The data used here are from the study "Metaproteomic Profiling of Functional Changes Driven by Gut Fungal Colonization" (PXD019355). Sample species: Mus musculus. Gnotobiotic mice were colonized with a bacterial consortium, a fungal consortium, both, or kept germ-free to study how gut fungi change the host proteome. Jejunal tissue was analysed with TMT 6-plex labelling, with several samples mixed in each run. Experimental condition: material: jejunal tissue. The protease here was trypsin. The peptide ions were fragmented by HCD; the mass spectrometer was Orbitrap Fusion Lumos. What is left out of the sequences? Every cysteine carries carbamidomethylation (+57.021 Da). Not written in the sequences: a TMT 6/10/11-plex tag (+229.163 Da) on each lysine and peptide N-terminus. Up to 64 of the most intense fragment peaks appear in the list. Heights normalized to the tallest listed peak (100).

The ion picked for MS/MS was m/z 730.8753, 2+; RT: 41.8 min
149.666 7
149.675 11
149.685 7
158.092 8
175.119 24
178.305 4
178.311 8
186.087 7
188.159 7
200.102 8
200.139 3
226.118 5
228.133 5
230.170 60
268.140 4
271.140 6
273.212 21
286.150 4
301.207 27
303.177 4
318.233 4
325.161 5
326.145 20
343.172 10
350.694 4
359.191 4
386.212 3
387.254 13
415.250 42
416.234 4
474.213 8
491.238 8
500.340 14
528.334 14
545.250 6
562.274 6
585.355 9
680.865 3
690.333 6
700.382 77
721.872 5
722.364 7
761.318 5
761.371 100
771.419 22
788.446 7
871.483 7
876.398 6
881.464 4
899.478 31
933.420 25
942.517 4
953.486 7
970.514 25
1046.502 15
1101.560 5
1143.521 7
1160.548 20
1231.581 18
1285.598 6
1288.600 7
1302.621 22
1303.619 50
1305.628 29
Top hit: ANIGDAQAMGQR
Certainty: 99%
Alternatives: none
Formula: C56[13C]4H102N19[15N]O20S | Calculated mass: 1459.7405 Da | Precursor mass error: -3.0 ppm | Matched intensity: 74% | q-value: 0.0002 | Source protein: Alanine aminotransferase 1 (Gpt, Q8QZR5) | Location: 66-77 | Organism: Mus musculus | Order not fixed by the main ion series: none
Assigned peaks:
175.12 y1
303.18 y2
491.24 y4
562.27 y5
690.33 y6
761.37 y7
876.40 y8
933.42 y9
1046.50 y10
1160.55 y11
301.21 b1
415.25 b2
528.33 b3
585.36 b4
700.38 b5
771.42 b6
899.48 b7
970.51 b8
1101.56 b9
158.09 y1-NH3
286.15 y2-NH3
343.17 y3-NH3
474.21 y4-NH3
545.25 y5-NH3
1143.52 y11-NH3
881.46 b7-H2O
953.49 b8-NH3
273.21 a1
387.25 a2
500.34 a3
871.48 a7
942.52 a8
721.87 precursor-H2O 2+
722.36 precursor-NH3 2+
186.09 int. GQ
200.10 int. AQ
200.14 int. NI-CO
228.13 int. NI
271.14 int. AQA
230.17 tag ion